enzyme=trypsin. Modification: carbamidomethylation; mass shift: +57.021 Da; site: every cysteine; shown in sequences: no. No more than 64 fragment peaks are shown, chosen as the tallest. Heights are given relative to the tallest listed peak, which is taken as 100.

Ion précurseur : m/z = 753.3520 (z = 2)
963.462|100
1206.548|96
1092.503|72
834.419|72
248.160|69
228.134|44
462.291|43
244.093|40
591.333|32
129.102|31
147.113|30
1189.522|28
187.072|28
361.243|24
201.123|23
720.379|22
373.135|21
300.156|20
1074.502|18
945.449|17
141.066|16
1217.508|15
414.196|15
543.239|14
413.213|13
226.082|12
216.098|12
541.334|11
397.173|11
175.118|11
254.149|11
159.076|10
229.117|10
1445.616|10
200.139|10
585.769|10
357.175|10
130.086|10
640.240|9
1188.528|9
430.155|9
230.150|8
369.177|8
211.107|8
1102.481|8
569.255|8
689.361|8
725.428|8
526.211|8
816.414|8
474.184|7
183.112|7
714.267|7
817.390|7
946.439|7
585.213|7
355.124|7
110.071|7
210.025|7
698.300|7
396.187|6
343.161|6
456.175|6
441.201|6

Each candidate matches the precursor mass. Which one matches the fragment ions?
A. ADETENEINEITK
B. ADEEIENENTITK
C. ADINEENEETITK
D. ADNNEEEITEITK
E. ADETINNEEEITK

C, which is ADINEENEETITK. b and y ions matched in the spectrum: 4 for A, 5 for B, 14 for C, 5 for D and 4 for E.

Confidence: almost certain, 99%
Peaks accounted for:
ion	m/z
y1-H2O	129.10
y1-NH3	130.09
y1	147.11
a2	159.08
b2	187.07
internal IN-CO	200.14
internal DI-CO	201.12
internal NE-CO	216.10
internal NE-H2O	226.08
internal IN	228.13
internal DI	229.12
y2-H2O	230.15
internal NE	244.09
y2	248.16
b3	300.16
internal DIN	343.16
internal NEE-H2O	355.12
internal INE	357.18
y3	361.24
internal NEE	373.14
b4-H2O	396.19
b4-NH3	397.17
b4	414.20
y4	462.29
internal NEET	474.18
b5-NH3	526.21
b5	543.24
y5	591.33
y6	720.38
y7-H2O	816.41
y7-NH3	817.39
y7	834.42
y8-H2O	945.45
y8-NH3	946.44
y8	963.46
y9-H2O	1074.50
y9	1092.50
y10-H2O	1188.53
y10-NH3	1189.52
y10	1206.55